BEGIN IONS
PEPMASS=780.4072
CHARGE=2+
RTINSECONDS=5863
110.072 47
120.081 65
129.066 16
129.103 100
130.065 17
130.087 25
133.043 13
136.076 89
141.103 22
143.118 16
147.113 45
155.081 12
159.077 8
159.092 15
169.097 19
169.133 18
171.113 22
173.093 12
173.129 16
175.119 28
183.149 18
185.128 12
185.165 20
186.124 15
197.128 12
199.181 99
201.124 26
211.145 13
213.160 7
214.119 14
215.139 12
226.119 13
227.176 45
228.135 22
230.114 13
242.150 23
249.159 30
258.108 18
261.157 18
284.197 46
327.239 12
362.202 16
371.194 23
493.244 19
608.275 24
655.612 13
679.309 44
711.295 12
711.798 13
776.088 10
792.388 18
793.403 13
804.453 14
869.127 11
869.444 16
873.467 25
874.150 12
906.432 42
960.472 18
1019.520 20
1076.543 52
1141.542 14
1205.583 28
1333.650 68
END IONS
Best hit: ILGAEGLNIADMTNK [secure]
Molecular formula: C66H114N18O23S | Calculated mass: 1558.8025 Da | Error: -1.7 ppm | Cleavages seen: 13 of 14 | Order not fixed by the main ion series: none
Annotated peaks: 129.10 -> y1-H2O, 130.09 -> y1-NH3, 147.11 -> y1, 199.18 -> a2, 227.18 -> b2, 242.15 -> LGA internal, 258.11 -> GAE internal, 261.16 -> y2, 284.20 -> b3, 362.20 -> y3, 371.19 -> LGAE internal, 493.24 -> y4, 608.28 -> y5, 679.31 -> y6, 792.39 -> y7, 906.43 -> y8, 1019.52 -> y9, 1076.54 -> y10, 1205.58 -> y11, 1333.65 -> y13

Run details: The digestion used trypsin.